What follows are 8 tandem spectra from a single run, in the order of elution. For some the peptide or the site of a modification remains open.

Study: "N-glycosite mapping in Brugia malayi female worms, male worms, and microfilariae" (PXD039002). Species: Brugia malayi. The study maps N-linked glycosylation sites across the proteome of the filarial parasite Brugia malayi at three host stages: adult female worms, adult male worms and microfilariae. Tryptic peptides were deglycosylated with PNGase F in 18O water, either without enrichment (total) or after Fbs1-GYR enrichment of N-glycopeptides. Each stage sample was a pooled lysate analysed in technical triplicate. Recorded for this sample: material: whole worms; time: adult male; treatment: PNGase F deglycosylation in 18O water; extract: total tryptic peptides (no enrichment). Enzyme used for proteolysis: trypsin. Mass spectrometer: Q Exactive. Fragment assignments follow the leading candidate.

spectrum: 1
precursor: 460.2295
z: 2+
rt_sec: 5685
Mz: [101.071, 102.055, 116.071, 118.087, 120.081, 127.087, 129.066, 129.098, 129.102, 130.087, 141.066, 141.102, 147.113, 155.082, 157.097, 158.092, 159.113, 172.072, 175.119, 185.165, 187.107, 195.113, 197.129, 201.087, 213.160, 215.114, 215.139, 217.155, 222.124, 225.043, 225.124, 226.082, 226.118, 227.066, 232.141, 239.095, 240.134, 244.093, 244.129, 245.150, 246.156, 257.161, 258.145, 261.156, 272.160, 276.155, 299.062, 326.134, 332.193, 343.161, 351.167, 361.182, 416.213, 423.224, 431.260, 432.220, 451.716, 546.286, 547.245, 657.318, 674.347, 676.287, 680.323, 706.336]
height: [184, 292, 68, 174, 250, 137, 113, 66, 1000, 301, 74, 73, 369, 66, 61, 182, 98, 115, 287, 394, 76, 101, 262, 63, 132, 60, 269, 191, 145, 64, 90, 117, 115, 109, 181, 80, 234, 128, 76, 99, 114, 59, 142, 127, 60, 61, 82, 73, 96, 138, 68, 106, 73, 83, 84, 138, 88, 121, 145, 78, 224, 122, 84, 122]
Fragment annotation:
147.113,y1
276.155,y2
423.224,y3
680.323,y5
240.134,b2
129.102,y1-H2O
130.087,y1-NH3
258.145,y2-H2O
222.124,b2-H2O
351.167,b3-NH3
451.716,precursor-NH3++
101.071,immonium Q
102.055,immonium E
120.081,immonium F
Candidates, best first:
  [Gln->pyro-Glu]-QKQEFEK, 0.99

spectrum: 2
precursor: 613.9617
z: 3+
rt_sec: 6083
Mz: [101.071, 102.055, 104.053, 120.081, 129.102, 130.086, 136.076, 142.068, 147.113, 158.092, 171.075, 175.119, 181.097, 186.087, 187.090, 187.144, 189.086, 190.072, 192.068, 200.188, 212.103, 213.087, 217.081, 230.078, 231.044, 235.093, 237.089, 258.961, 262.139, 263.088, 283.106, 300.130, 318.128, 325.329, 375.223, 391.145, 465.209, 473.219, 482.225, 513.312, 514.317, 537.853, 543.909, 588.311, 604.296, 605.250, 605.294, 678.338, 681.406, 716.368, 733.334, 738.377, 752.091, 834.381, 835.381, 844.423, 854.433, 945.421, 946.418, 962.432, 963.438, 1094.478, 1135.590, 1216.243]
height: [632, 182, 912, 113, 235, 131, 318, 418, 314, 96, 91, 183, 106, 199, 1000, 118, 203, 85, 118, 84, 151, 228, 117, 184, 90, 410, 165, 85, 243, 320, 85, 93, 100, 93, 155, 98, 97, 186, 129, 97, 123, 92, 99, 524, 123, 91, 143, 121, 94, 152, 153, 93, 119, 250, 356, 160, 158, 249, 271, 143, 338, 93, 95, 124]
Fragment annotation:
175.119,y1
588.311,y5
716.368,y6
844.423,y7
604.296,y10++
217.081,b2
318.128,b3
158.092,y1-NH3
189.086,a2
101.071,immonium Q
136.076,immonium Y
Candidates, best first:
  TDTISDTYVQQPTSQR, 0.90
Another precursor seems to contribute: MMQTENDLDK, 2+, precursor 612.77. Ions: y1 147.113, y2 262.139, b2 263.088, y3 375.223, b3 391.145, y6 733.334, y7 834.381

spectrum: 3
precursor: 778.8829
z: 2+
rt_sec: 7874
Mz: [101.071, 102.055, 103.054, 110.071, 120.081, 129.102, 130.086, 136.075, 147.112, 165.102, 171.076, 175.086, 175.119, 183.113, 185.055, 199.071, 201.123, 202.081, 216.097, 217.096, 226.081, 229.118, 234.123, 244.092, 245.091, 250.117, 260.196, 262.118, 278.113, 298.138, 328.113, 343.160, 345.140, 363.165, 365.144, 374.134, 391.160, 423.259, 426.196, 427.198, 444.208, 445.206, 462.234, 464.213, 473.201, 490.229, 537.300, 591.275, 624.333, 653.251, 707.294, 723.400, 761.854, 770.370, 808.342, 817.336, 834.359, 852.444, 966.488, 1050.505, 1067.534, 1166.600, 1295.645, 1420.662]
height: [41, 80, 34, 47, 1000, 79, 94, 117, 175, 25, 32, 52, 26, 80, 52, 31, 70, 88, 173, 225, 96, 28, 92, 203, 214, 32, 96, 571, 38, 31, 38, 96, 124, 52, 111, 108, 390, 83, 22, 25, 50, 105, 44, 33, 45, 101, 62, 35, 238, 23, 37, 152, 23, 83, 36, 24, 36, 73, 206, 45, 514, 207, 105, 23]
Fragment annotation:
147.112,y1
260.196,y2
423.259,y3
537.300,y4
624.333,y5
723.400,y6
852.444,y7
966.488,y8
1067.534,y9
1166.600,y10
1295.645,y11
262.118,b2
391.160,b3
490.229,b4
591.275,b5
834.359,b7
129.102,y1-H2O
130.086,y1-NH3
1050.505,y9-NH3
245.091,b2-NH3
374.134,b3-NH3
473.201,b4-NH3
817.336,b7-NH3
234.123,a2
363.165,a3
462.234,a4
770.370,precursor-NH3++
183.113,internal VT-H2O
201.123,internal VT
202.081,internal SN
216.097,internal TN
226.081,internal NE-H2O
229.118,internal EV
244.092,internal NE
250.117,internal NY-CO
278.113,internal NY
343.160,internal NEV
345.140,internal TNE
365.144,internal SNY
444.208,internal NEVT
464.213,internal VSNY
102.055,immonium E
120.081,immonium F
136.075,immonium Y
Candidates, best first:
  FNEVTNEVSNYIK, 0.99

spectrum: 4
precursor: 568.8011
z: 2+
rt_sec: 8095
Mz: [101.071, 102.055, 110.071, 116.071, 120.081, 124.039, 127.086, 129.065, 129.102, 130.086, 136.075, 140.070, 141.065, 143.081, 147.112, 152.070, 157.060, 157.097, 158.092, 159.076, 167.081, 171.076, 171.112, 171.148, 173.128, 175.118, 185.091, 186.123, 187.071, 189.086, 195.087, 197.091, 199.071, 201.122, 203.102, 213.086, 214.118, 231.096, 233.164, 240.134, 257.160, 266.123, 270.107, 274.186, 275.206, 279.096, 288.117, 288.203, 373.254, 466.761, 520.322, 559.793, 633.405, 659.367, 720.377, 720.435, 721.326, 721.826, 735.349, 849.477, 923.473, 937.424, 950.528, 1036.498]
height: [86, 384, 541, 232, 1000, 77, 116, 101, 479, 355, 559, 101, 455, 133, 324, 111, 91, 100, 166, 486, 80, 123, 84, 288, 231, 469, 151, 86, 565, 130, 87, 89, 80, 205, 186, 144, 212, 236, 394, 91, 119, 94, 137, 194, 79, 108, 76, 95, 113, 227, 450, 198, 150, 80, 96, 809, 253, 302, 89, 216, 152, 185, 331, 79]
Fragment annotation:
175.118,y1
274.186,y2
373.254,y3
520.322,y4
633.405,y5
720.435,y6
849.477,y7
950.528,y8
187.071,b2
288.117,b3
158.092,y1-NH3
257.160,y2-NH3
466.761,y8-H2O++
270.107,b3-H2O
159.076,a2
559.793,precursor-H2O++
102.055,immonium E
120.081,immonium F
Candidates, best first:
  GETESLFVVR, 0.99

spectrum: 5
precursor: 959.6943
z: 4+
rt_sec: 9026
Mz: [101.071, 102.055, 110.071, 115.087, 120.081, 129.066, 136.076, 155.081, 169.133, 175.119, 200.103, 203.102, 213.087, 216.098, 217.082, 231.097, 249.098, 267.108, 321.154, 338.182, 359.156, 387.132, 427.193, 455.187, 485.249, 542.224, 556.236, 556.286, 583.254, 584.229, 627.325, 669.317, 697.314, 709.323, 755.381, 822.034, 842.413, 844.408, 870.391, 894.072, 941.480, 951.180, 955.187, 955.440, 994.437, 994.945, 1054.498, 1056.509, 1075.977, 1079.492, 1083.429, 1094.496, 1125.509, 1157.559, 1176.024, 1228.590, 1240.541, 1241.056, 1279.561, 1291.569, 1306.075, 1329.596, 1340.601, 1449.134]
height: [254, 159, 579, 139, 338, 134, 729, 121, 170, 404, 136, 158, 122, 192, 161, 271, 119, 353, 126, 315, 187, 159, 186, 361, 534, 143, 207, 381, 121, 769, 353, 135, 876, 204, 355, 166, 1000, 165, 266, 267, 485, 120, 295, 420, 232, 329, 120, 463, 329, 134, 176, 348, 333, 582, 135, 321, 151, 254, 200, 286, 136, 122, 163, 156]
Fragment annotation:
175.119,y1
338.182,y2
485.249,y3
556.286,y4
627.325,y5
755.381,y6
842.413,y7
941.480,y8
1056.509,y9
1157.559,y10
1228.590,y11
455.187,b4
584.229,b5
697.314,b6
1083.429,b9
542.224,b9++
1279.561,b11
994.437,b17++
1075.977,b18++
1125.509,b19++
1176.024,b20++
1240.541,b21++
321.154,y2-NH3
1079.492,y19-H2O++
427.193,a4
556.236,a5
669.317,a6
955.187,precursor-H2O++++
955.440,precursor-NH3++++
200.103,internal QA
203.102,internal TE-CO
213.087,internal DP
216.098,internal SQ
217.082,internal SE
231.097,internal TE
249.098,internal EH-H2O
267.108,internal EH
359.156,internal TEQ
387.132,internal PC[Carbamidomethyl]E
583.254,internal PC[Carbamidomethyl]EPV
709.323,internal PQRDPD
101.071,immonium Q
102.055,immonium E
110.071,immonium H
120.081,immonium F
136.076,immonium Y
994.945,b17++ isotope
Candidates, best first:
  TSEHEIPC[Carbamidomethyl]EPVPQRDPDYVTEQATDVSQAAFYR, 0.99

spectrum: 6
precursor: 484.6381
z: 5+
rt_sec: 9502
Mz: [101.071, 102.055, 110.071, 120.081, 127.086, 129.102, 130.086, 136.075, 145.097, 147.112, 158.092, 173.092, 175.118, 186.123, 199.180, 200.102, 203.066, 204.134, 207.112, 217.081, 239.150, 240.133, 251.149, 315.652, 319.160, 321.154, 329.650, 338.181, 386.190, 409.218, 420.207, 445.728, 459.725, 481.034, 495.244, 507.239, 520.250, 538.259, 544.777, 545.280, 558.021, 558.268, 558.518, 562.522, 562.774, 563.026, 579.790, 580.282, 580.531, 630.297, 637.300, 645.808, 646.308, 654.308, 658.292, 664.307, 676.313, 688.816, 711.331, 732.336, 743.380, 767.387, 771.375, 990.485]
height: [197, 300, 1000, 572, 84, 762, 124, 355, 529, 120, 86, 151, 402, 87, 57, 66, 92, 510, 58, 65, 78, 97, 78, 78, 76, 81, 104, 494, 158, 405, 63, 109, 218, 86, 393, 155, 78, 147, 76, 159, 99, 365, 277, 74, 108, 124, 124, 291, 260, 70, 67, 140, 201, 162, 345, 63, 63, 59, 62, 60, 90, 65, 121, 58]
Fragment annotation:
147.112,y1
204.134,y2
319.160,y3
420.207,y4
507.239,y5
654.308,y6
767.387,y7
688.816,y12++
664.307,y17+++
173.092,b2
579.790,b10++
637.300,b11++
129.102,y1-H2O
130.086,y1-NH3
186.123,y2-H2O
145.097,a2
481.034,precursor-H2O^5
101.071,immonium Q
102.055,immonium E
110.071,immonium H
120.081,immonium F
Candidates, best first:
  TAQKEELDKDDELHLFSTDGK, 0.99

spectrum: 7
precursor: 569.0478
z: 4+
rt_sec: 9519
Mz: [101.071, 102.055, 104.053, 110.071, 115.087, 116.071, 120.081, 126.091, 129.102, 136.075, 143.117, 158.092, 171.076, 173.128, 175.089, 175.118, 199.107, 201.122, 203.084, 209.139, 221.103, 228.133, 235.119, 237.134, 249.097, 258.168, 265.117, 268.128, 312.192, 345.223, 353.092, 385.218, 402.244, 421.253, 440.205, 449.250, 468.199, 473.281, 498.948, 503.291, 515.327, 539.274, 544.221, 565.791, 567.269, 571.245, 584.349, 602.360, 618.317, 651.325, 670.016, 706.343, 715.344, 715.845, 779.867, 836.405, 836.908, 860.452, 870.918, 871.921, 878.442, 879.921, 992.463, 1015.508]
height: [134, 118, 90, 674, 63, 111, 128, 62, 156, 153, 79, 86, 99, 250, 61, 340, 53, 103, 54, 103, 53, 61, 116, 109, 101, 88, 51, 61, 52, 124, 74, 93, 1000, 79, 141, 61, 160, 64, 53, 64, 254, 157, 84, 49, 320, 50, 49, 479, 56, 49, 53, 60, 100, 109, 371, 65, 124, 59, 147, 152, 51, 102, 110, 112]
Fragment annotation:
175.118,y1
345.223,y3
402.244,y4
515.327,y5
258.168,y5++
602.360,y6
203.084,b2
468.199,b4
567.269,b5
1015.508,b9
715.344,b13++
779.867,b14++
836.405,b15++
879.921,b16++
158.092,y1-NH3
385.218,y4-NH3
584.349,y6-H2O
706.343,b13-H2O++
870.918,b16-H2O++
175.089,a2
440.205,a4
539.274,a5
173.128,internal LS-CO
199.107,internal PT
201.122,internal LS
209.139,internal HV-CO
228.133,internal LGG
235.119,internal HP
237.134,internal HV
312.192,internal PTL
449.250,internal PTLH
544.221,internal PTSEE
101.071,immonium Q
102.055,immonium E
104.053,immonium M
110.071,immonium H
715.845,b13++ isotope
836.908,b15++ isotope
Candidates, best first:
  MAQHVPTLHPTSEELSLGGIR, 0.99

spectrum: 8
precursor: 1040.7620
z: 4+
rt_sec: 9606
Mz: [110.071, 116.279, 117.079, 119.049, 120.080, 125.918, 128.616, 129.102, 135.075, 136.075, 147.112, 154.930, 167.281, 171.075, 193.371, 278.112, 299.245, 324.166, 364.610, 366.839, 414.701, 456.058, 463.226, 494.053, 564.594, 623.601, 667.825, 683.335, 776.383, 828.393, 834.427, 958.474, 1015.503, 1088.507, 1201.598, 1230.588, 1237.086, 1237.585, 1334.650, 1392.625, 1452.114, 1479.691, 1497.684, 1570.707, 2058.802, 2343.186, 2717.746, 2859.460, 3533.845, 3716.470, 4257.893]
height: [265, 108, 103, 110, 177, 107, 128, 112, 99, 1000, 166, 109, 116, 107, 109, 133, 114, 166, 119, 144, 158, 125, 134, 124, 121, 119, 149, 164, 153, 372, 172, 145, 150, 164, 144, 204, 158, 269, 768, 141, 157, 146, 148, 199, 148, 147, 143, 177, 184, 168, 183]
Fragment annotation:
834.427,y8
1237.585,y12
1334.650,y13
667.825,y13++
324.166,b3
828.393,b7
414.701,b7++
463.226,b8++
1088.507,b9
1201.598,b10
1479.691,y14-H2O
278.112,internal YN
110.071,immonium H
136.075,immonium Y
Candidates, best first:
  HSVLYNNPYIYNPIPVSQSLYEAYPTTNSPSSSTLSR, 0.60